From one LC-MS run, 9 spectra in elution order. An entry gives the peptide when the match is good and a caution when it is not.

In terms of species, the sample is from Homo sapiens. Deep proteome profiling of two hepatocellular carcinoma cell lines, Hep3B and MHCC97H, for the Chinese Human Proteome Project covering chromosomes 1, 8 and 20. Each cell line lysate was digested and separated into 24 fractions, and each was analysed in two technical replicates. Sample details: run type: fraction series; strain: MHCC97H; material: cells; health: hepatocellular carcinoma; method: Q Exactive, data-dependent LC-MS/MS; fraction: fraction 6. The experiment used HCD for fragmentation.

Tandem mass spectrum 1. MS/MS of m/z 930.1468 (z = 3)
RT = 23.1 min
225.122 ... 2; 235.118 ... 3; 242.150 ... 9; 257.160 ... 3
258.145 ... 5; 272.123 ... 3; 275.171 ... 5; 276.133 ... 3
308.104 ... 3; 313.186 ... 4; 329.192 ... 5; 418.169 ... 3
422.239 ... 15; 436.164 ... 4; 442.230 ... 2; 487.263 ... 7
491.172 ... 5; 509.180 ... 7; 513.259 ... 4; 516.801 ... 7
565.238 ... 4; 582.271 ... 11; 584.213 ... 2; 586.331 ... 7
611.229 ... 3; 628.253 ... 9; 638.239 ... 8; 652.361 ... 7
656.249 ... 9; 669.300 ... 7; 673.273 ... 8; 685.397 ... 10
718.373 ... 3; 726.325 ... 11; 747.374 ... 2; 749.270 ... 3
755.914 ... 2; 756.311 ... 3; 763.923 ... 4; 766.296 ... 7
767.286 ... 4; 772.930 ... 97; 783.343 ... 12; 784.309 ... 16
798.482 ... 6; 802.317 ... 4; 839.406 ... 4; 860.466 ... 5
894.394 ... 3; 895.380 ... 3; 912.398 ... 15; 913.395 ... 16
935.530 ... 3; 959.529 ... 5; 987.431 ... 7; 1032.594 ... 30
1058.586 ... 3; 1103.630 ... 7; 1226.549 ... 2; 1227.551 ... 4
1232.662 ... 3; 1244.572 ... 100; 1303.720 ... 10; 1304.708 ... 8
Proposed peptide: [+43.0058]-IGMDQRIGNKFLKASVGFGGSC[+57.0215]FQK (confidence 0.90)
Mods: carbamylation on the N-terminus and carbamidomethylation on C22
Stretches of unproven order: I1-K13, A14-V16, G17-F18, Q24-K25
Peaks accounted for: y2-18 at 257.160, y2-17 at 258.145, y2 at 275.171, FQ internal at 276.133, C[+57.0215]F internal at 308.104, y3 at 422.239, C[+57.0215]FQ internal at 436.164, y4-17 at 565.238, y4 at 582.271, y5 at 669.300, y6 at 726.325, b13-18^2+ at 763.923, y7 at 783.343, y8-18 at 912.398, y8-17 at 913.395, y9 at 987.431, y12-18 at 1226.549, y12-17 at 1227.551, y12 at 1244.572

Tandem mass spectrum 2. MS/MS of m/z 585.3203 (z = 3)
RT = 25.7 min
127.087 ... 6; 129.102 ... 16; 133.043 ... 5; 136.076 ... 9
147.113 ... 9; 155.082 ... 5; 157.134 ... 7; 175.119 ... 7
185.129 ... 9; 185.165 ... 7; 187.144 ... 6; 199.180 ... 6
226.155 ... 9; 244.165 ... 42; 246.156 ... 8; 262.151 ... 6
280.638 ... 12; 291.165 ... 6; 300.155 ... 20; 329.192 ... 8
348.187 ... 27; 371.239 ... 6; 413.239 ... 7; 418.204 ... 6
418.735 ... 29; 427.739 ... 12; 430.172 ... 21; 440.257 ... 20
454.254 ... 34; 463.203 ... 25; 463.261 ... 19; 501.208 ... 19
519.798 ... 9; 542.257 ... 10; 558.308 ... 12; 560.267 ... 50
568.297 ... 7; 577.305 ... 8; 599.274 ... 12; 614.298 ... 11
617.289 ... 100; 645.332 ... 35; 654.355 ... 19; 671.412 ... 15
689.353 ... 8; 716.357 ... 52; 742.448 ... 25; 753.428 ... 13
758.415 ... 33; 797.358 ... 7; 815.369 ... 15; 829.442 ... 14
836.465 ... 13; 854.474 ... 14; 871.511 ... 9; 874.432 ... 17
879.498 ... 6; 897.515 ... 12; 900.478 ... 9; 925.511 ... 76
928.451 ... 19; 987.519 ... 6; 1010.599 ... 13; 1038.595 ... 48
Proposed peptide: TLRPGEVTALVGPN[+0.9840]GSGK (confidence 0.99)
Mods: deamidation on N14
Stretches of unproven order: T1-R3, P4-E6, P13-N14, S16-G17
Peaks accounted for: PG-28 internal at 127.087, y1-18 at 129.102, y1 at 147.113, PG internal at 155.082, AL-28 internal at 157.134, AL internal at 185.129, a2 at 187.144, y6^2+ at 280.638, y3 at 291.165, y4 at 348.187, b3 at 371.239, b8-18^2+ at 418.735, b8^2+ at 427.739, b9-18^2+ at 454.254, b9^2+ at 463.261, b10^2+ at 519.798, y6-18 at 542.257, y6 at 560.267, y7-18 at 599.274, y7 at 617.289, b6 at 654.355, y8 at 716.357, b7 at 753.428, y9 at 829.442, b8-18 at 836.465, b8 at 854.474, a9 at 897.515, y10 at 900.478, b9 at 925.511, a10 at 1010.599, b10 at 1038.595

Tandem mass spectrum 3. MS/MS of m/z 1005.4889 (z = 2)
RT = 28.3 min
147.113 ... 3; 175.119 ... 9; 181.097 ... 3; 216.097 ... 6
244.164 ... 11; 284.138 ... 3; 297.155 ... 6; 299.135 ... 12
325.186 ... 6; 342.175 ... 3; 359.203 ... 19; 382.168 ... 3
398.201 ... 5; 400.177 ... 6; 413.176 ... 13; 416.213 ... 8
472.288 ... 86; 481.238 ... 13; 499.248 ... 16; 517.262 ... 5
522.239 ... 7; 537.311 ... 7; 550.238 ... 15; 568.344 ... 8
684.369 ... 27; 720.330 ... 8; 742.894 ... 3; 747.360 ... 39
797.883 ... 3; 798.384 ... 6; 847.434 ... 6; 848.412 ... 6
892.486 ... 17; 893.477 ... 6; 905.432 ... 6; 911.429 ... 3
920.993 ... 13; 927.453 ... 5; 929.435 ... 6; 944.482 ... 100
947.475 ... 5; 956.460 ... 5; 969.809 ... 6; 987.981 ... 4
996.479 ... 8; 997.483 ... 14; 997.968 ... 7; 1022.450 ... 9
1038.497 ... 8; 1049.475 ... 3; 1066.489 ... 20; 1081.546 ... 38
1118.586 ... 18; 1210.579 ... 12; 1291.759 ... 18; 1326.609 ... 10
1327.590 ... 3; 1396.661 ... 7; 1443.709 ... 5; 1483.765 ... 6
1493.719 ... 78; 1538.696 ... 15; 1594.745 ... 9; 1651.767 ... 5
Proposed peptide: VTNTTPWEHPYPDLPSR (confidence 0.99)
Mods: none
Stretches of unproven order: V1-T2, P12-D13, P15-S16
Peaks accounted for: y1 at 175.119, TN internal at 216.097, PW internal at 284.138, b3-18 at 297.155, y3-17 at 342.175, y3 at 359.203, b4-18 at 398.201, b4 at 416.213, y4 at 472.288, b5-18 at 499.248, b5 at 517.262, PWEH internal at 550.238, y6 at 684.369, y12^2+ at 747.360, y13^2+ at 797.883, y7 at 847.434, y14^2+ at 848.412, y15^2+ at 905.432, b8-18 at 911.429, y8-17 at 927.453, b8 at 929.435, y8 at 944.482, prec-18^2+ at 996.479, a9 at 1038.497, b9-17 at 1049.475, b9 at 1066.489, y9 at 1081.546, y10 at 1210.579, b11 at 1326.609, y11 at 1396.661, y12 at 1493.719, b13 at 1538.696, y13 at 1594.745, b14 at 1651.767

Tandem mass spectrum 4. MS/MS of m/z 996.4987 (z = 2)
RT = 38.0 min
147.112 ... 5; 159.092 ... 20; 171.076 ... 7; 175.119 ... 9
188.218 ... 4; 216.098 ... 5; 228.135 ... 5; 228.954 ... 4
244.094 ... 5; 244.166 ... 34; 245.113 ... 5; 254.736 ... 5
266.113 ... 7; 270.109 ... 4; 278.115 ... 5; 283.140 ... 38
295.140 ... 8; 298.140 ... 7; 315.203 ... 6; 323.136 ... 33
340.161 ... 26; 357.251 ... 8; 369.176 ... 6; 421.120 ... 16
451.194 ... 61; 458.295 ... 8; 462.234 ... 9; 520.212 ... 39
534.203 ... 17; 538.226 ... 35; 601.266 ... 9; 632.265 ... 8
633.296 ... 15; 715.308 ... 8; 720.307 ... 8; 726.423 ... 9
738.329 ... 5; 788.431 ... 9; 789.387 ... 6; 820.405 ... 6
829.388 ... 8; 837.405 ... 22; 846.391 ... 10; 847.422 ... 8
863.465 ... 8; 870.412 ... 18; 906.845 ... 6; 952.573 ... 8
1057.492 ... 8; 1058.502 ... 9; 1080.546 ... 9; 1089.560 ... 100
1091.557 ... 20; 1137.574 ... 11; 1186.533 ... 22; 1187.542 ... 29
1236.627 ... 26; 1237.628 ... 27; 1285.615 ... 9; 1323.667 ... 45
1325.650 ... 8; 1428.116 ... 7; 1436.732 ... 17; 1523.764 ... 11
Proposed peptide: QGPGQSLSFPENYQTLPK picked at isotope +1 (confidence 0.90)
Mods: none
Stretches of unproven order: Q1-P3, P10-E11, N12-Q14
Peaks accounted for: y1 at 147.112, QS internal at 216.098, EN internal at 244.094, y2 at 244.166, b3-17 at 266.113, NY internal at 278.115, b3 at 283.140, b4-17 at 323.136, b4 at 340.161, y3 at 357.251, b5-17 at 451.194, y4 at 458.295, b6-17 at 538.226, PENYQ internal at 632.265, b8-17 at 738.329, y7 at 863.465, y9 at 1089.560, y10 at 1236.627, y10 M+1 at 1237.628, y11 at 1323.667, y12 at 1436.732, y13 at 1523.764

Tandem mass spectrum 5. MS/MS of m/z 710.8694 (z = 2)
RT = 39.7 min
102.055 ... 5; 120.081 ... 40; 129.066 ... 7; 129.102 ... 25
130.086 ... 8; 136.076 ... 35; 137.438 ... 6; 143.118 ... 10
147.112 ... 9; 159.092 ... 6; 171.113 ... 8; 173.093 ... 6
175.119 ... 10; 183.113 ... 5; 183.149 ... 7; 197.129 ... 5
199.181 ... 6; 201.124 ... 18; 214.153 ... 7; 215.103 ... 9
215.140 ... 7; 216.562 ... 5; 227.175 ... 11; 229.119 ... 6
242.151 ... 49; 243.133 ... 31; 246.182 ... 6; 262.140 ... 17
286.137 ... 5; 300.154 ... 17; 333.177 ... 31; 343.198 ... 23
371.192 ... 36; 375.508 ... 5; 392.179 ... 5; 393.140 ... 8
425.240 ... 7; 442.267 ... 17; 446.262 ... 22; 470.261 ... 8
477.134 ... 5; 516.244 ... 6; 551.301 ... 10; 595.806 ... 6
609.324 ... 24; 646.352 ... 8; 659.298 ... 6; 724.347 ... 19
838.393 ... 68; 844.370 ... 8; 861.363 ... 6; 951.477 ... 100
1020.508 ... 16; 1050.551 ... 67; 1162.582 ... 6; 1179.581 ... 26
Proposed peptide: AGLQ[+0.9840]VLNDYLADK (confidence 0.99)
Mods: deamidation on Q4
Stretches of unproven order: A1-G2
Peaks accounted for: b2 at 129.066, y1-18 at 129.102, y1-17 at 130.086, imm. Y at 136.076, GL-28 internal at 143.118, y1 at 147.112, GL internal at 171.113, Q[+0.9840]V-28 internal at 201.124, a3 at 214.153, LQ[+0.9840]-28 internal at 215.140, Q[+0.9840]V internal at 229.119, b3 at 242.151, LQ[+0.9840] internal at 243.133, y2 at 262.140, GLQ[+0.9840] internal at 300.154, y3 at 333.177, a4 at 343.198, b4 at 371.192, DYL internal at 392.179, NDY internal at 393.140, a5 at 442.267, y4 at 446.262, b5 at 470.261, y5 at 609.324, y6 at 724.347, y7 at 838.393, y8 at 951.477, y9 at 1050.551, y10 at 1179.581

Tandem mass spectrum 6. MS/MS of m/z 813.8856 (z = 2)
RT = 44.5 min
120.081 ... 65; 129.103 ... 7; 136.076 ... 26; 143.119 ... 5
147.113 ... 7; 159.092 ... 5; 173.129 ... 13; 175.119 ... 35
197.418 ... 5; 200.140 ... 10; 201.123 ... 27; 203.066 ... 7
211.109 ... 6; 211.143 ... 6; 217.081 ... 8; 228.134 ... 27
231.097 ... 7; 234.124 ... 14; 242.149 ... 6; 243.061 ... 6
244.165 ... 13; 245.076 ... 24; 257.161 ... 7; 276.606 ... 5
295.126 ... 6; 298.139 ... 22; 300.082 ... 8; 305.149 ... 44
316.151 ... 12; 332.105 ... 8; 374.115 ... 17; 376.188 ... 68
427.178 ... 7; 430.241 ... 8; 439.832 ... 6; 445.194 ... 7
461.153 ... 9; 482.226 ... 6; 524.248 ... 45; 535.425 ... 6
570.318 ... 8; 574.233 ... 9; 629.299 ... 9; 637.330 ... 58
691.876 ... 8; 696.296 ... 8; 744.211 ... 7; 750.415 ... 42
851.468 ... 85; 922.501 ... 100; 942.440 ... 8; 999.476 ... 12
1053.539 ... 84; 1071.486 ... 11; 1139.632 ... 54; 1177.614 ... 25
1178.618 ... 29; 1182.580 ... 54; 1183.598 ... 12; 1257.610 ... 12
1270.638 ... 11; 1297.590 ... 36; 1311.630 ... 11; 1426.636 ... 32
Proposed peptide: LSDEEMATILSFN[+0.9840]R (confidence 0.99)
Mods: deamidation on N13
Stretches of unproven order: L1-S2, S11-N13
Peaks accounted for: imm. F at 120.081, a2 at 173.129, y1 at 175.119, b2 at 201.123, SD internal at 203.066, DE-28 internal at 217.081, DE internal at 245.076, b3-18 at 298.139, b3 at 316.151, b4-18 at 427.178, b4 at 445.194, SDEE internal at 461.153, y4 at 524.248, b5 at 574.233, y5 at 637.330, y6 at 750.415, y7 at 851.468, y8 at 922.501, y9 at 1053.539, y10 at 1182.580, y11 at 1311.630, y12 at 1426.636

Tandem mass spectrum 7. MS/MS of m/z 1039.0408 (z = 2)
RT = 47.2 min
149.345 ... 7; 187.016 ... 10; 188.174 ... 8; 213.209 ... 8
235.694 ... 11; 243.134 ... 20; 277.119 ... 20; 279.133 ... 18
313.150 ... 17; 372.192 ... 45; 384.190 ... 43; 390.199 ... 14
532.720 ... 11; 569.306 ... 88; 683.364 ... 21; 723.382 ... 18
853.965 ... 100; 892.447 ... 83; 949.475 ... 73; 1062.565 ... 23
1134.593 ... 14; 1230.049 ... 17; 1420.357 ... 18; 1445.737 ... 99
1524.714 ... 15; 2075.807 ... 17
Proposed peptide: Q[+0.9840]LFLEPSQALGPPEPPEAR (confidence 0.75); QLFLEPSQALGPPEPPEAR picked at isotope +1 (confidence 0.15)
Either deamidation, or the instrument picked a heavier isotope.
Peaks accounted for under the best match: b2 at 243.134, PSQ internal at 313.150, b3-18 at 372.192, PSQA internal at 384.190, b3 at 390.199, y5 at 569.306, y14^2+ at 723.382, y8 at 892.447, y9 at 949.475, y10 at 1062.565, y14 at 1445.737

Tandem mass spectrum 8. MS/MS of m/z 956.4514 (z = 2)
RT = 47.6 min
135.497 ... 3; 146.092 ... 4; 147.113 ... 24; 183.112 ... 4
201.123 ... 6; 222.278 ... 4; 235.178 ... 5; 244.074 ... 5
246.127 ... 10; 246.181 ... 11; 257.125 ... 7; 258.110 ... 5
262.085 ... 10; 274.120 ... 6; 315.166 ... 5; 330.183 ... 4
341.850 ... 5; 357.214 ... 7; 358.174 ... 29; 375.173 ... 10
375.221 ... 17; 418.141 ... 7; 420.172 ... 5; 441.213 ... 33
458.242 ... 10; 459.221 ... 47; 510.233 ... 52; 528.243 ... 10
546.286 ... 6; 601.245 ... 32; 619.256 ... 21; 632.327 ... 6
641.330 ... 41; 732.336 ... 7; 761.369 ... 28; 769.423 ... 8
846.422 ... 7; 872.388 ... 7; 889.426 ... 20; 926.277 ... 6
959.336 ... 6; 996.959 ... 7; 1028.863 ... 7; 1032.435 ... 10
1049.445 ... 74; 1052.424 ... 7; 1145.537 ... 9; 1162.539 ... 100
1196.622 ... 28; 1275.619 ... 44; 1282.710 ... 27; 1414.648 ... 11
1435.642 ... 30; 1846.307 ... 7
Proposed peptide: QFVTC[+57.0215]ILC[+57.0215]QEEQEVK picked at isotope +1 (confidence 0.90)
Mods: carbamidomethylation on C5 and carbamidomethylation on C8
Stretches of unproven order: Q1-T4, E11-Q12
Peaks accounted for: y1 at 147.113, VT-18 internal at 183.112, VT internal at 201.123, TC[+57.0215]-18 internal at 244.074, C[+57.0215]I-28 internal at 246.127, y2 at 246.181, QE internal at 258.110, TC[+57.0215] internal at 262.085, C[+57.0215]I internal at 274.120, y3-18 at 357.214, b3-17 at 358.174, y3 at 375.221, C[+57.0215]QE internal at 418.141, b4-18 at 458.242, b4-17 at 459.221, b5-17 at 619.256, y5 at 632.327, b6-17 at 732.336, y6 at 761.369, y7-17 at 872.388, y7 at 889.426, y8-17 at 1032.435, y8 at 1049.445, y9-17 at 1145.537, y9 at 1162.539, y10 at 1275.619, y11 at 1435.642

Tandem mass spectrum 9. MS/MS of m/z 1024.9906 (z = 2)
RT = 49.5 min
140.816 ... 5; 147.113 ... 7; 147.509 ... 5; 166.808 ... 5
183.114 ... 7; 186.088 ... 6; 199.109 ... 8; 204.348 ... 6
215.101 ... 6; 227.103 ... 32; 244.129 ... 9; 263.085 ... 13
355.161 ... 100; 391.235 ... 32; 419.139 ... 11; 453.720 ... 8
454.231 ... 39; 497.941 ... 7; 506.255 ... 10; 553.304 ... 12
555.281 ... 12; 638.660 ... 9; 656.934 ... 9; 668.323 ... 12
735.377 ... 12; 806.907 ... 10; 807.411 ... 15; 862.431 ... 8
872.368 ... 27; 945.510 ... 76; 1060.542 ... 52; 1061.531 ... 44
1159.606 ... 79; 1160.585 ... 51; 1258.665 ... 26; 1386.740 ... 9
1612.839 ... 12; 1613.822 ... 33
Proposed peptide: C[+57.0215]FQPEQVVDPIQTDPFK picked at isotope +1 (confidence 0.80); C[+57.0215]FQPEQ[+0.9840]VVDPIQTDPFK (confidence 0.05)
Peaks accounted for under the best match: y1 at 147.113, PE-28 internal at 199.109, PE internal at 227.103, QPE internal at 355.161, y3 at 391.235, b3-17 at 419.139, PEQV internal at 454.231, y4 at 506.255, PEQVV internal at 553.304, PIQTD internal at 555.281, y6 at 735.377, y14^2+ at 806.907, y14^2+ M+1 at 807.411, y15-17^2+ at 862.431, b7-17 at 872.368, y8 at 945.510, y9 at 1060.542, y10 at 1159.606, y11 at 1258.665, y12 at 1386.740, y14 at 1612.839